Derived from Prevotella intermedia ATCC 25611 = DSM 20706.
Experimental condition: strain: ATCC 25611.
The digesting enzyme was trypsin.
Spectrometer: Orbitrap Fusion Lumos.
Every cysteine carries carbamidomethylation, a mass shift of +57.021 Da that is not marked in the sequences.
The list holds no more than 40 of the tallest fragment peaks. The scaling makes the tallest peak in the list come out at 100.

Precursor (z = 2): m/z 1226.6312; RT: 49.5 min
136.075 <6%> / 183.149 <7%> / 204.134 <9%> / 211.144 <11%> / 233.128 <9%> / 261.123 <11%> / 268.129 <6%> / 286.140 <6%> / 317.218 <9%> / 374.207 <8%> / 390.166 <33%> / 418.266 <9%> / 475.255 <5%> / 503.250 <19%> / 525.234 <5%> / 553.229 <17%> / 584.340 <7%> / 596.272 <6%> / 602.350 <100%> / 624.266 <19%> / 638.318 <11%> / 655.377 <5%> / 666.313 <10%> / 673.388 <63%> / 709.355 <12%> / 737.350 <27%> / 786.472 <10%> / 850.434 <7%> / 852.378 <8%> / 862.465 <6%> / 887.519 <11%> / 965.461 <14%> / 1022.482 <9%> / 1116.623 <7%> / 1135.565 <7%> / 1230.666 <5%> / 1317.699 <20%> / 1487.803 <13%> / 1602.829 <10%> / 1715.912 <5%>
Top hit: LPYEYALDGISNTQTIAPSTLGK
Probability correct: 99%
Calculated mass: 2451.2533 Da; Mass error: -2.2 ppm; Matched intensity: 94%; Cleavages seen: 18 of 22; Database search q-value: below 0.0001; Neutral mass: 2451.248 Da; Order taken from the database: L1-P2, T13-Q14, P18-S19, G22-K23
Identified fragments: {"136.075": "imm Y", "183.149": "a(2)", "204.134": "y(2)", "211.144": "b(2)", "233.128": "internal PY-CO", "261.123": "internal PY", "286.140": "internal LDG", "317.218": "y(3)", "374.207": "b(3)", "390.166": "internal PYE", "418.266": "y(4)", "475.255": "a(4)", "503.250": "b(4)", "553.229": "internal PYEY", "584.340": "y(6)-H2O", "602.350": "y(6)", "624.266": "internal PYEYA", "638.318": "a(5)", "655.377": "y(7)-H2O", "666.313": "b(5)", "673.388": "y(7)", "709.355": "a(6)", "737.350": "b(6)", "786.472": "y(8)", "850.434": "b(7)", "887.519": "y(9)", "965.461": "b(8)", "1022.482": "b(9)", "1116.623": "y(11)", "1135.565": "b(10)", "1230.666": "y(12)", "1317.699": "y(13)", "1487.803": "y(15)", "1602.829": "y(16)", "1715.912": "y(17)"}